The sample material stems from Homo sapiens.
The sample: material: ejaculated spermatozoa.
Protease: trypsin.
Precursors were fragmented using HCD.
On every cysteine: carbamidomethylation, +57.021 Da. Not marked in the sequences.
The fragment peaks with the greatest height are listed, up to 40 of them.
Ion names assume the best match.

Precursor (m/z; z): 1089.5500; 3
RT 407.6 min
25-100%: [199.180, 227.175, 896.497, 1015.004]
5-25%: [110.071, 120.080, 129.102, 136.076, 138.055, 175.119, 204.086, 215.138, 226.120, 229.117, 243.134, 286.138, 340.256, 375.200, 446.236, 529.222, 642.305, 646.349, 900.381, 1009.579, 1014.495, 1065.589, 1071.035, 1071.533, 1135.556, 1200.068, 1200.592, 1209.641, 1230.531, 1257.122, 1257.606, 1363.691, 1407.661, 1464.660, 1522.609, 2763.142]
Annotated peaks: 375.200 = y3 +NNK, 446.236 = y4 +A, 646.349 = y6 +SL, 896.497 = y8 +HL, 1009.579 = y9 +I, 1014.495 = y18²⁺, 1071.035 = y19²⁺ +I, 1135.556 = y20²⁺ +E, 1200.068 = y21²⁺ +E, 227.175 = b2 +LI, 340.256 = b3 +L, 129.102 = y1-H2O, 199.180 = a2, 215.138 = internal-EI-CO, 229.117 = internal-LD, 243.134 = internal-EI, 286.138 = internal-LDG, 110.071 = H immonium, 1015.004 = y18²⁺ M+1
Top hit: LILDGNEIEEISGLEMCNNLIHLSLANNK
Assignment confidence: 90%
Formula: C139H232N38O48S2; Theoretical neutral mass: 3265.6323 Da; Precursor error: -1.3 ppm; Intensity explained: 70%; Species: Homo sapiens